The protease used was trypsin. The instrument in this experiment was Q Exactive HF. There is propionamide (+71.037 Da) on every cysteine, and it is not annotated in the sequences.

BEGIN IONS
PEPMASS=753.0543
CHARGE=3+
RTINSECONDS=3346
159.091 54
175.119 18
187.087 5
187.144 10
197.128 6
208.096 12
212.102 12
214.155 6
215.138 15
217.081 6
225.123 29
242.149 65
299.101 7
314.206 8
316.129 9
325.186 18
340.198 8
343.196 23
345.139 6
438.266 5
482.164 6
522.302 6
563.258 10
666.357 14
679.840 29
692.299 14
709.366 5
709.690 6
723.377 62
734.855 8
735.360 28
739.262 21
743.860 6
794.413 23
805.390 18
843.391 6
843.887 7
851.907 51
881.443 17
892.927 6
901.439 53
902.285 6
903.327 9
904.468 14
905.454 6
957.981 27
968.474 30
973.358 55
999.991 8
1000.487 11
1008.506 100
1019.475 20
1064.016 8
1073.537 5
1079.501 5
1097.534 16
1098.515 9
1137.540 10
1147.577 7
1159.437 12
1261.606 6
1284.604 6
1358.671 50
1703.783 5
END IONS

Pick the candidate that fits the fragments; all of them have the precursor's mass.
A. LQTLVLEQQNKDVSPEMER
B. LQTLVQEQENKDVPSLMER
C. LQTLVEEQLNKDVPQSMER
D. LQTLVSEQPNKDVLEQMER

Answer: D

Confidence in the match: high, 99%
Annotation:
mz,ion
175.119,y(1)
187.144,int TL-CO
197.128,int TL-H2O
212.102,int PN
214.155,a(2)
215.138,int TL
217.081,int SE
225.123,b(2)-NH3
242.149,b(2)
314.206,int TLV
325.186,b(3)-H2O
340.198,int PNK
343.196,b(3)
345.139,int SEQ
438.266,b(4)-H2O
563.258,y(4)
679.840,y(11)++
692.299,y(5)
734.855,y(12)-H2O++
735.360,y(12)-NH3++
743.860,y(12)++
805.390,y(6)
843.391,y(14)-NH3++
843.887,y(14)-NH3++ 13C
851.907,y(14)++
892.927,y(15)-NH3++
901.439,y(15)++
957.981,y(16)++
999.991,y(17)-NH3++
1000.487,y(17)-NH3++ 13C
1008.506,y(17)++
1019.475,y(8)
1064.016,y(18)-NH3++
1147.577,y(9)
1261.606,y(10)
1358.671,y(11)